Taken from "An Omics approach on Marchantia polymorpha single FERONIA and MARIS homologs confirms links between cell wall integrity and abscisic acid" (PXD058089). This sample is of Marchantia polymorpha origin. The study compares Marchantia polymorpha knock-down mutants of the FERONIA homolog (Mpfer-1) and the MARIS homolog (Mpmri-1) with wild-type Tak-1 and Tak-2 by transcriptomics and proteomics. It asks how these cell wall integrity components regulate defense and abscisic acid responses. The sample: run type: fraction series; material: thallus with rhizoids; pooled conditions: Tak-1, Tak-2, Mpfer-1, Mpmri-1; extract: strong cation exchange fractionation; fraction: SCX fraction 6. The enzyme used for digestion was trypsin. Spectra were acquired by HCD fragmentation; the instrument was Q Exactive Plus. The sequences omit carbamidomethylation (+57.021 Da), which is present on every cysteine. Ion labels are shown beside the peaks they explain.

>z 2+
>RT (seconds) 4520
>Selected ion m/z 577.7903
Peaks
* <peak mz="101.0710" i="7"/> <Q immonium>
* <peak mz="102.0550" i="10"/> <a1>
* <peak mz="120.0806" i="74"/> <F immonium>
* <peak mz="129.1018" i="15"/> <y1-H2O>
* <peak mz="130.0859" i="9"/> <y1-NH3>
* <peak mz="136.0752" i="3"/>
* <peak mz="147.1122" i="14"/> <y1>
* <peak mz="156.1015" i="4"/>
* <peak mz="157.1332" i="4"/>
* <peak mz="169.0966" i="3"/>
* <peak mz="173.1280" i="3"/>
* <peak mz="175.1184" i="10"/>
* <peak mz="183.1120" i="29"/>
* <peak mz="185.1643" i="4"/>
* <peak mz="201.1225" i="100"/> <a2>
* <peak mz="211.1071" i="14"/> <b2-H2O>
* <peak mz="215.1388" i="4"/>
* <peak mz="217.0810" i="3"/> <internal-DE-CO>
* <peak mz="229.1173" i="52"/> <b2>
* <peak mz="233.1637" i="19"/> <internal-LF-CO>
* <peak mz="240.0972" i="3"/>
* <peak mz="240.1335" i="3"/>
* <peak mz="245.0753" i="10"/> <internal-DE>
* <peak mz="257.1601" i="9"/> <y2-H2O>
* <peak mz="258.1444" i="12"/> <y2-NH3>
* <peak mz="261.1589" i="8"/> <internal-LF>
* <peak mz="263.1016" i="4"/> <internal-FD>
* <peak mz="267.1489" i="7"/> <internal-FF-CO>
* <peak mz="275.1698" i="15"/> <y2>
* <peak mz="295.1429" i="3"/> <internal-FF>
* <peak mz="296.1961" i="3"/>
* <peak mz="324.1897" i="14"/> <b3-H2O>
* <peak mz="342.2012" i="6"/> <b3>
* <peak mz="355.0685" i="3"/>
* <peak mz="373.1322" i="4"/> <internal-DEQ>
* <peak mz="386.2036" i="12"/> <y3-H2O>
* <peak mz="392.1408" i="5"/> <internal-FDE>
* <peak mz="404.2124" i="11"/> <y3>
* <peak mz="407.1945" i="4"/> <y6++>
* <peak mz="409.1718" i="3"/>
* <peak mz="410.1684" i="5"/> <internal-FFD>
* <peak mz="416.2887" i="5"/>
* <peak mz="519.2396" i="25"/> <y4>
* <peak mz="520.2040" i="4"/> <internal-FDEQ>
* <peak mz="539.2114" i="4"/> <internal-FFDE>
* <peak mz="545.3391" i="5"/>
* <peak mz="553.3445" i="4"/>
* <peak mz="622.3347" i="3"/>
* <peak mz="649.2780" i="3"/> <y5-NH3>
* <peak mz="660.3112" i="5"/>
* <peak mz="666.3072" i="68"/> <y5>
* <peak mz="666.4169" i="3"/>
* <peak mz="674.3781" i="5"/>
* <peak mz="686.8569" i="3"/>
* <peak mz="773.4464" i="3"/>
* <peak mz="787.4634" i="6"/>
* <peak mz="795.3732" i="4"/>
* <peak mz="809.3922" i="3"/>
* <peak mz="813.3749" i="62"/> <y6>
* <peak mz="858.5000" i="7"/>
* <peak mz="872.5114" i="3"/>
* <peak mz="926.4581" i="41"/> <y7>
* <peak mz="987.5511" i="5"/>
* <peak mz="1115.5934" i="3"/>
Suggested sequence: EVLFFDEQK
Confidence in the match: 99%
PTMs: none | Theoretical neutral mass: 1153.5655 Da | Error: +0.4 ppm | Cleavages seen: 7 of 8